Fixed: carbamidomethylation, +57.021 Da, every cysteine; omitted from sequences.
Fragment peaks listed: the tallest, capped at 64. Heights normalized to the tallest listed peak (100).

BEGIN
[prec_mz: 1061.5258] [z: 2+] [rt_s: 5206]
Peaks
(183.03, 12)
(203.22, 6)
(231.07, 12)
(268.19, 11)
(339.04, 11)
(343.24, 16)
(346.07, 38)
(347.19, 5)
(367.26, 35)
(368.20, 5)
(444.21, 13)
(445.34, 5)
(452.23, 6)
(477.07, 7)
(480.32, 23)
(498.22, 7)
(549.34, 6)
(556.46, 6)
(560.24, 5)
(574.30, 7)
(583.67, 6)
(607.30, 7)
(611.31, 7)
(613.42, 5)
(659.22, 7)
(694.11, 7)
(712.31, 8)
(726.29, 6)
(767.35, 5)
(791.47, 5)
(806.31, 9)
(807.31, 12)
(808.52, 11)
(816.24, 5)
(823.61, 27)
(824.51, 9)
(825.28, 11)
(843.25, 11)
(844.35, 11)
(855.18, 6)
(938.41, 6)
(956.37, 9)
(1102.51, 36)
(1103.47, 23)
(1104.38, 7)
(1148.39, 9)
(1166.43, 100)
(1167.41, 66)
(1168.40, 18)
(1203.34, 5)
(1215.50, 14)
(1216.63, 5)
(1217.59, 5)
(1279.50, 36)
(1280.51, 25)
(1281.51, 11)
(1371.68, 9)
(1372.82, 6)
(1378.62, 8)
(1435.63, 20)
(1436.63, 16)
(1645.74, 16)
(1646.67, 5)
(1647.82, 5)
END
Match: TEDMPIGVIPM(ox)DSIYTPVK
Reliability: 99%
Modifications: oxidation on M11; Calculated mass: 2121.0374 Da; Precursor error: -0.2 ppm; Intensity explained: 57%; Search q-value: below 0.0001; Protein's organism: Filifactor alocis
Peak labels: y10 = 1166.43 | y10 13C = 1167.41 | b3 = 346.07 | y11 = 1279.50 | y15++ = 823.61 | y11 13C = 1280.51 | y13 = 1435.63 | y15 = 1645.74 | y3 = 343.24 | y13 13C = 1436.63 | y4 = 444.21 | y7 = 807.31 | b2 = 231.07 | b8-H2O = 825.28 | b8 = 843.25 | b9 = 956.37 | y10-H2O = 1148.39 | y12 = 1378.62 | b4 = 477.07 | a6 = 659.22 | y5 = 607.30 | b7-H2O = 726.29 | y10++ = 583.67 | b9-H2O = 938.41 | y15 13C = 1646.67 | y4 13C = 445.34

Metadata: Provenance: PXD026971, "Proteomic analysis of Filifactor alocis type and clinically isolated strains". Sample species: Filifactor alocis. The sample: material: cells; medium: fastidious anaerobe agar; time: 3 days; extract: tryptic digest (PreOmics iST). The proteins underwent trypsin digestion. Instrument = Orbitrap Fusion; fragmentation = HCD. Fragment tolerance: 0.5 m/z.